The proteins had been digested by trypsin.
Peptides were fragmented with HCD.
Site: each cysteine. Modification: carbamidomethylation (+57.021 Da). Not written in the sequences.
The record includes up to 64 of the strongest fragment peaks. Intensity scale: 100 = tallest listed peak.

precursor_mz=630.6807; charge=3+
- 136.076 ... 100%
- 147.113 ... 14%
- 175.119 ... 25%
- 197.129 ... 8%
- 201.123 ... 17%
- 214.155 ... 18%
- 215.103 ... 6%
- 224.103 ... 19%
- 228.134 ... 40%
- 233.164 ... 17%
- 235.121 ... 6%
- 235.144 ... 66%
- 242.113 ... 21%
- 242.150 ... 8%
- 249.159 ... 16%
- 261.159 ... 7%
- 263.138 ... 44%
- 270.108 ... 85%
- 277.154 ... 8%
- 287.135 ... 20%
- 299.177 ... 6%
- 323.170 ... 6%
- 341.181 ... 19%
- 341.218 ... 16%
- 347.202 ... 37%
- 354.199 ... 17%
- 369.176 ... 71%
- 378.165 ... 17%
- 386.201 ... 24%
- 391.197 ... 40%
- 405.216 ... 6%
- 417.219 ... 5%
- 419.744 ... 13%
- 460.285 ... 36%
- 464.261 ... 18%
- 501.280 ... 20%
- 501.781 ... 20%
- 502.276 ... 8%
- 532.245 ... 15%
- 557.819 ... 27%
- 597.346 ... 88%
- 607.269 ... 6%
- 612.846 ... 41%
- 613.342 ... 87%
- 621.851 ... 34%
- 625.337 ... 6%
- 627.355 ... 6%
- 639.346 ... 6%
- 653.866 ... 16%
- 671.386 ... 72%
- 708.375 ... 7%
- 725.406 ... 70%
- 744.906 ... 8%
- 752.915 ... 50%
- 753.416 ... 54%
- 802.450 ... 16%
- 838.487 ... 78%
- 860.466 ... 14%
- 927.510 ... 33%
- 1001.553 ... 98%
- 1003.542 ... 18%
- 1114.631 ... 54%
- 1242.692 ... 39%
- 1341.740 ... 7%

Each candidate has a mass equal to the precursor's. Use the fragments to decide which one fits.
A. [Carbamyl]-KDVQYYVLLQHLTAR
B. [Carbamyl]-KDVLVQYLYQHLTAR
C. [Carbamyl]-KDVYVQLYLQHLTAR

C, peptide [Carbamyl]-KDVYVQLYLQHLTAR. b and y ion matches: 12 for A, 13 for B and 20 for C.

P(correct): 99%
Peak assignments:
- Imm-Y, 136.076
- y8, 1001.553
- y5, 597.346
- y10-NH3(2+), 613.342
- b2-NH3, 270.108
- y7, 838.487
- y11(2+), 671.386
- b3-NH3, 369.176
- y6, 725.406
- int. VY-CO, 235.144
- y9, 1114.631
- y12(2+) M+1, 753.416
- y12(2+), 752.915
- int. VY, 263.138
- y10-H2O(2+), 612.846
- int. VQ, 228.134
- int. YVQ, 391.197
- y10, 1242.692
- y3, 347.202
- y4, 460.285
- y10(2+), 621.851
- y9(2+), 557.819
- y1, 175.119
- b3, 386.201
- y8(2+) M+1, 501.781
- y8(2+), 501.280
- b2, 287.135
- int. QL-CO, 214.155
- y6-H2O(2+), 354.199
- int. DVY, 378.165
- int. LY-CO, 249.159
- y13(2+), 802.450
- int. VQL, 341.218
- b4-NH3, 532.245
- y7(2+), 419.744
- int. LY, 277.154
- int. QL, 242.150
- y12(3+), 502.276
- y11, 1341.740
- y6-NH3, 708.375
- y5(2+), 299.177
- int. DV, 215.103